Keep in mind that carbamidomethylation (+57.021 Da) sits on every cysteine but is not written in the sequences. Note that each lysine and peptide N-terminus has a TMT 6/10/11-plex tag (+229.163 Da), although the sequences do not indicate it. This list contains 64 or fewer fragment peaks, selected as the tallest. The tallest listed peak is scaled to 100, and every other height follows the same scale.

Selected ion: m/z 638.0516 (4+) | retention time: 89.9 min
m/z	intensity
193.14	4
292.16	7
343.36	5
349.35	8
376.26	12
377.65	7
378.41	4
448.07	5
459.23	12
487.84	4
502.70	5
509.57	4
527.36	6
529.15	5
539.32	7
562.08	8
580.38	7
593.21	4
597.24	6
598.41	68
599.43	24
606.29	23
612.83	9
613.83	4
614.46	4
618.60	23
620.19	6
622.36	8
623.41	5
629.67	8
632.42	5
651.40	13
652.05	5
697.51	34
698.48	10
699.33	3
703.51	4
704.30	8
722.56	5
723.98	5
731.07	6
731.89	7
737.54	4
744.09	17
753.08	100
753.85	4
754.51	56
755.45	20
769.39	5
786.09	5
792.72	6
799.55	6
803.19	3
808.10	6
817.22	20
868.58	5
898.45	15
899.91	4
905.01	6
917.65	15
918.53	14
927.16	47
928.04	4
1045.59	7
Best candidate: IPSAVGYQPTLATDM(+15.99)GTMQER plus a calcium ion in place of two protons (+37.947 Da), site not determined - toss-up, 45% or IPSAVGYQPTLATDMGTM(+15.99)QER and a calcium ion in place of two protons (+37.947 Da), position not fixed by the fragments - toss-up, 45%
Protein match: ATP synthase F(1) complex catalytic subunit beta, mitochondrial (Atp5f1b, P56480)
Observed mass: 2548.177 Da
Assigned peaks for the leading candidate:
b1: 343.36
b5 2+: 349.35
b3: 527.36
b4-H2O: 580.38
y10 2+: 597.24
b4: 598.41
b4 isotope: 599.43
b10 2+: 622.36
b5: 697.51
b5 isotope: 698.48
y13-H2O 2+: 744.09
y13 2+: 753.08
b6: 754.51
b6 isotope: 755.45
y14 2+: 817.22
y7: 868.58
y15 2+: 898.45
b7: 917.65
y16 2+: 927.16
b8: 1045.59

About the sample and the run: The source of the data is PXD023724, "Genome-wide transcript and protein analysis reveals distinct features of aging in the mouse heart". organism=Mus musculus. The sample: strain: Diversity Outbred; material: heart; mixed in run: 10 mice of ages 6, 12 and 18 months, both sexes. Proteins were digested with trypsin. Measured on Orbitrap Fusion (CID). MS2 resolution: low (0.5 m/z tolerance).